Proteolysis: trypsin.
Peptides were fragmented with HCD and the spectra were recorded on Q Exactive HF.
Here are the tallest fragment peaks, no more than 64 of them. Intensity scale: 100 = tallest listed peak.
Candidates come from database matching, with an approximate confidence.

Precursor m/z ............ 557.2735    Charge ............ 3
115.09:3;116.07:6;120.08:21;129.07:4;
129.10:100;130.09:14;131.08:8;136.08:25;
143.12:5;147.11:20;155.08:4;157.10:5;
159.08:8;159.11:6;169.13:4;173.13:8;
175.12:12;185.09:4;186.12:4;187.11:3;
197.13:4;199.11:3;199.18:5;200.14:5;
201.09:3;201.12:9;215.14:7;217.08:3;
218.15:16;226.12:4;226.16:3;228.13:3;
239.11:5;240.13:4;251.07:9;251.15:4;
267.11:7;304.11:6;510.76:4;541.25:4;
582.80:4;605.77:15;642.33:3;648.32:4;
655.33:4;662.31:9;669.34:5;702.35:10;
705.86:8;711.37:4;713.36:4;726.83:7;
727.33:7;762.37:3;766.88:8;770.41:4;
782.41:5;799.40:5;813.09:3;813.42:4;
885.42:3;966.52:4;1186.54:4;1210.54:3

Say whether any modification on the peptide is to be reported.
No, there is none to report.

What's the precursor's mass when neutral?
Applying (m/z − 1.00728) × 3 yields 1668.799 Da.

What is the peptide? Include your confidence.
HESAEREIEELEAK, probability 99%

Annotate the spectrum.
129.10,y1-H2O
130.09,y1-NH3
147.11,y1
200.14,y2-H2O
201.12,y2-NH3
218.15,y2
239.11,a2
267.11,b2
541.25,b9^2+
605.77,b10^2+
662.31,b11^2+
702.35,y12^2+
726.83,b12^2+
727.33,b12^2+ isotope
766.88,y13^2+
1210.54,b10

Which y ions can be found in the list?
y1, y2, y12 and y13.